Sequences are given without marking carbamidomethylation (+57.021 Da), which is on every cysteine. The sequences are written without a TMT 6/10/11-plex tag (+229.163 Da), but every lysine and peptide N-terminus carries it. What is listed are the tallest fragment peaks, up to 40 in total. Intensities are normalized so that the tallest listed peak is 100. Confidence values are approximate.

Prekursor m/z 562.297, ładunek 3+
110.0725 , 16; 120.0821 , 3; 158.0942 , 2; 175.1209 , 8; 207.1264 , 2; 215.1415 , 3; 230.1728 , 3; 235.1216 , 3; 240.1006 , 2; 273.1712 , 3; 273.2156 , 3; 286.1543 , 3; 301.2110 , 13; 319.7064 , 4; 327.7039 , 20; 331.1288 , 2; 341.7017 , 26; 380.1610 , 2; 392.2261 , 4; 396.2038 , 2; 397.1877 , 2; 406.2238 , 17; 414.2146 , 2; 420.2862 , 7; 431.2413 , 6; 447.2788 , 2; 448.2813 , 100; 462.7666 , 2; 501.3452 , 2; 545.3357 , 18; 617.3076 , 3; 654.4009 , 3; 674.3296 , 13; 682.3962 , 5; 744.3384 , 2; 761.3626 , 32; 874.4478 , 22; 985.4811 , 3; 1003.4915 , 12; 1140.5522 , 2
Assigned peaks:
* 175.12 = y1
* 431.24 = y3
* 617.31 = y5
* 674.33 = y6
* 761.36 = y7
* 874.45 = y8
* 1003.49 = y9
* 1140.55 = y10
* 301.21 = b1
* 448.28 = b2
* 545.34 = b3
* 682.40 = b4
* 341.70 = b4++
* 406.22 = b5++
* 462.77 = b6++
* 158.09 = y1-NH3
* 286.15 = y2-NH3
* 414.21 = y3-NH3
* 744.34 = y7-NH3
* 985.48 = y9-H2O
* 273.22 = a1
* 420.29 = a2
* 654.40 = a4
* 207.13 = internal-PH-CO
* 235.12 = internal-PH
* 331.13 = internal-SGGE
* 110.07 = imm H
* 120.08 = imm F
* 230.17 = whole tag
Interpretation: AFPHELSGGEQQR
Confidence: 0.99
Calculated monoisotopic mass: 1683.8532 Da
Backbone bonds with an ion: 10 of 12
Protein match: Cell division ATP-binding protein FtsE (ftsE, B8FYY5)
Location: 133-145
Observed mass: 1683.869 Da
Order taken from the database: G9-E10

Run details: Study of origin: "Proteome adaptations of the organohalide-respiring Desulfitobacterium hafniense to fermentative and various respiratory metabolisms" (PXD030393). organism=Desulfitobacterium hafniense DCB-2. Recorded for this sample: strain: DCB-2; material: cells; extract: OFF-Gel peptide fraction; fraction: 05. Proteolytic enzyme: trypsin. Instrument: Orbitrap Fusion Lumos, HCD.